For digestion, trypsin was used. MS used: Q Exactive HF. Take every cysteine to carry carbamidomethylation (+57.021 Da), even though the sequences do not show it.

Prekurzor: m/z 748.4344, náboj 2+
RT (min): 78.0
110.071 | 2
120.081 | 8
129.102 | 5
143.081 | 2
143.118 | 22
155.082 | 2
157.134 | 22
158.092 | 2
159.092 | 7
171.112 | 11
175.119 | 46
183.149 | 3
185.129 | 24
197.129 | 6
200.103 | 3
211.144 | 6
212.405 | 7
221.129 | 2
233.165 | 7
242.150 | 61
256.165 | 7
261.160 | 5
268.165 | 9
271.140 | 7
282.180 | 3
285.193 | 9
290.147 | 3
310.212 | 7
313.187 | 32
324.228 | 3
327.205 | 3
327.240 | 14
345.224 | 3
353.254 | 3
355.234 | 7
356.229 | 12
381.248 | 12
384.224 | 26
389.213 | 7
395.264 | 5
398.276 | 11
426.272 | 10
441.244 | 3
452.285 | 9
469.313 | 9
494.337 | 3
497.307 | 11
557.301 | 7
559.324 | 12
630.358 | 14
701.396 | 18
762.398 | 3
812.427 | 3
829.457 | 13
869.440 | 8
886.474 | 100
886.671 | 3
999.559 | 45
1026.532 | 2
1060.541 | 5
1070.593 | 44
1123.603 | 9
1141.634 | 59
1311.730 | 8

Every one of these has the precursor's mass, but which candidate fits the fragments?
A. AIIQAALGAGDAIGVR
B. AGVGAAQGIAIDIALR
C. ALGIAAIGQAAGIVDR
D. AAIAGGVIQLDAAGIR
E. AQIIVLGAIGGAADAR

The answer is ALGIAAIGQAAGIVDR, option C.

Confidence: firm, 99%
Fragment ions:
* 886.474 = y9
* 242.150 = b3
* 1141.634 = y12
* 175.119 = y1
* 999.559 = y10
* 1070.593 = y11
* 313.187 = internal GIAA
* 185.129 = b2
* 157.134 = a2
* 143.118 = internal LG-CO
* 701.396 = y7
* 630.358 = y6
* 327.240 = a4
* 829.457 = y8
* 559.324 = y5
* 497.307 = b6
* 398.276 = a5
* 171.112 = internal LG
* 426.272 = b5
* 469.313 = a6
* 1311.730 = y14
* 869.440 = y9-NH3
* 256.165 = internal IAA
* 355.234 = b4
* 271.140 = internal QAA
* 389.213 = y3
* 200.103 = internal QA
* 812.427 = y8-NH3
* 290.147 = y2
* 158.092 = y1-NH3
* 143.081 = internal AA